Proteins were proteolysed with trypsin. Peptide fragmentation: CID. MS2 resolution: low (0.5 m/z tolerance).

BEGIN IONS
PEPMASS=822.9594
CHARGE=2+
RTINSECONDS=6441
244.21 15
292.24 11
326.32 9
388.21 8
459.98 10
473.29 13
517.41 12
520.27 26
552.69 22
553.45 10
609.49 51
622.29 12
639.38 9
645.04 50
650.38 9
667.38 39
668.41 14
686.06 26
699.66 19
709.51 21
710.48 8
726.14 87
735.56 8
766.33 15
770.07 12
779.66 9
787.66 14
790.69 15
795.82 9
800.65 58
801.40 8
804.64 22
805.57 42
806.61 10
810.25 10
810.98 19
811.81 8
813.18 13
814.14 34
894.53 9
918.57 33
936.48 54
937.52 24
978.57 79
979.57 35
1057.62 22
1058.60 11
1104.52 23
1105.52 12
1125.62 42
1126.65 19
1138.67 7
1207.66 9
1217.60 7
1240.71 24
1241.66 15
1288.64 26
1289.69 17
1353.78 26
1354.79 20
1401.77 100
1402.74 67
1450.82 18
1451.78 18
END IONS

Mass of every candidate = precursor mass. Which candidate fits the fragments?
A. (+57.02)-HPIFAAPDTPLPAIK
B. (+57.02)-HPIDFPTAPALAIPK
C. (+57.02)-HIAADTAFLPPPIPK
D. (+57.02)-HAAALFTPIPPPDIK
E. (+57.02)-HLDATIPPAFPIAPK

Pick B, (+57.02)-HPIDFPTAPALAIPK.

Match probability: 90%
Fragment matches: {"y2": 244.21, "b2": 292.24, "b3-NH3": 388.21, "b9++": 517.41, "b4": 520.27, "b11++": 609.49, "a5": 639.38, "b12++": 645.04, "b5": 667.38, "b5 iso1": 668.41, "y7": 709.51, "y7 iso1": 710.48, "y14++": 726.14, "precursor-H2O++": 814.14, "b8": 936.48, "b8 iso1": 937.52, "y10": 978.57, "y10 iso1": 979.57, "b10": 1104.52, "b10 iso1": 1105.52, "y11": 1125.62, "y11 iso1": 1126.65, "b11": 1217.60, "y12": 1240.71, "y12 iso1": 1241.66, "b12": 1288.64, "b12 iso1": 1289.69, "y13": 1353.78, "y13 iso1": 1354.79, "b13": 1401.77, "b13 iso1": 1402.74, "y14": 1450.82, "y14 iso1": 1451.78}